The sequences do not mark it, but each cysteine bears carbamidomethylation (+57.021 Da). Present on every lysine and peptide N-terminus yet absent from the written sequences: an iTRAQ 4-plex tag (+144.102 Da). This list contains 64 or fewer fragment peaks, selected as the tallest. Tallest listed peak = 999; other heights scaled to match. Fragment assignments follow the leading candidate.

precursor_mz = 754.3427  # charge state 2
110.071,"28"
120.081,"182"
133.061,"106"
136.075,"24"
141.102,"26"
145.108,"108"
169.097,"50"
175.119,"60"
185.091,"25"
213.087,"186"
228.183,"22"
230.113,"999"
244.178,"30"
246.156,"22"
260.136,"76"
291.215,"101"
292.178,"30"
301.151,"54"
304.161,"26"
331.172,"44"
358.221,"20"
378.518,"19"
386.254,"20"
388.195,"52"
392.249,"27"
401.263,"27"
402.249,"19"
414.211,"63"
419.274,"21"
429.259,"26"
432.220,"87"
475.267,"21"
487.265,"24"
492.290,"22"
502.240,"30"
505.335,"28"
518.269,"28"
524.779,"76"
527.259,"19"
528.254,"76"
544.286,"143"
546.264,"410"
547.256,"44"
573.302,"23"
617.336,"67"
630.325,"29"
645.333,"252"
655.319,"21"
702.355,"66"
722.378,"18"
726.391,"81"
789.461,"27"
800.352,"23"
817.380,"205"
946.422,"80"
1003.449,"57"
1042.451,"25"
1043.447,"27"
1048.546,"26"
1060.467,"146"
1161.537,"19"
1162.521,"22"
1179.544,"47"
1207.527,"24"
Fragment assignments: y1 +N 133.06, y2 +P 230.11, y3 +A 301.15, b1 +D 260.14, b2 +A 331.17, b3 +T 432.22, b4 +N 546.26, b5 +V 645.33, b6 +G 702.36, b7 +D 817.38, b8 +E 946.42, b9 +G 1003.45, b10 +G 1060.47, b11 +F 1207.53, y2-NH3 213.09, b3-H2O 414.21, b4-H2O 528.25, b7-NH3 800.35, b10-H2O 1042.45, b10-NH3 1043.45, a4 518.27, a5 617.34, a11 1179.54, internal-AP-CO 141.10, internal-AP 169.10, imm(F) 120.08, intact tag 145.11
Sequence: DATNVGDEGGFAPN
Match confidence: 0.99
Other contenders: nothing close
Elemental formula: C60[13C]3H94N17[15N]O25
Theoretical neutral mass: 1506.6709 Da
Mass error: -0.0 ppm
Intensity explained: 73%
Backbone bonds with an ion: 13 of 13
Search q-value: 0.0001
Stretches of unproven order: none

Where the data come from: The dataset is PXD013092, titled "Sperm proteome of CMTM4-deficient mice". The sample analysed here came from Mus musculus. Experimental condition: material: sperm; itraq mix: Cmtm4 knockout and wild type. The enzyme used for digestion was trypsin. What were the spectra measured on? Q Exactive.